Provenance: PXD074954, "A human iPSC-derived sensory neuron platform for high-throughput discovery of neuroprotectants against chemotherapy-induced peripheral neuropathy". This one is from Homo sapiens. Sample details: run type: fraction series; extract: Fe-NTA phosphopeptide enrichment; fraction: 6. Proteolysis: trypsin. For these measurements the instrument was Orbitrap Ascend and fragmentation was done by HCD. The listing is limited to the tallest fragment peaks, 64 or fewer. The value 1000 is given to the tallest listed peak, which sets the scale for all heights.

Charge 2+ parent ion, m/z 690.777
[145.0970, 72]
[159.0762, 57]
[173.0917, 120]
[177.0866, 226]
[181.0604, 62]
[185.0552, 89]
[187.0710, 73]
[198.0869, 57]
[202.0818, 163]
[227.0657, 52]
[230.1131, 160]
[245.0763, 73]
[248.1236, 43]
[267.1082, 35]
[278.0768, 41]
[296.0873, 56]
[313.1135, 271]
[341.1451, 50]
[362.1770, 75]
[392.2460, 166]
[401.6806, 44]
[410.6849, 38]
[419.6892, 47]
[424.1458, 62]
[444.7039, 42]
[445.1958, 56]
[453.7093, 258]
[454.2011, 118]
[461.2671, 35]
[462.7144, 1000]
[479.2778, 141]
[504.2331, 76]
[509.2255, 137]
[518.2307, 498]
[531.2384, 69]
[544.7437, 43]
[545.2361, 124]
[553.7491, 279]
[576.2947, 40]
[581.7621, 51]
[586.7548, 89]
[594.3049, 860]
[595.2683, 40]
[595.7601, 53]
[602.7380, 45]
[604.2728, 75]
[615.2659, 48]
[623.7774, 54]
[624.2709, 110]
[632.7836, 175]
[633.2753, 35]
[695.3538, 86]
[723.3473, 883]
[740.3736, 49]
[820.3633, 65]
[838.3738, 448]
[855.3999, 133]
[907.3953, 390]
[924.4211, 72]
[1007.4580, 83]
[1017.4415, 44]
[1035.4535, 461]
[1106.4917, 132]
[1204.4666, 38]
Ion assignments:
177.09  y2
248.12  y3
392.25  b1
479.28  b2
594.30  b3
723.35  b4
838.37  b5
1204.47  b8
159.08  y2-H2O
230.11  y3-H2O
461.27  b2-H2O
576.29  b3-H2O
820.36  b5-H2O
907.40  b6-H3PO4
1035.45  b7-H3PO4
1106.49  b8-H3PO4
695.35  a4
145.10  int AT-CO
173.09  int AT
227.07  int DE-H2O
245.08  int DE
Peptide candidates:
- [TMTpro]-SSDEDS[Phospho]QATG 0.99
Formula: C44[13C]7H83N12[15N]2O28P
From protein: Solute carrier family 23 member 2 (SLC23A2, Q9UGH3)
Residues: 641-650
Taxon: Homo sapiens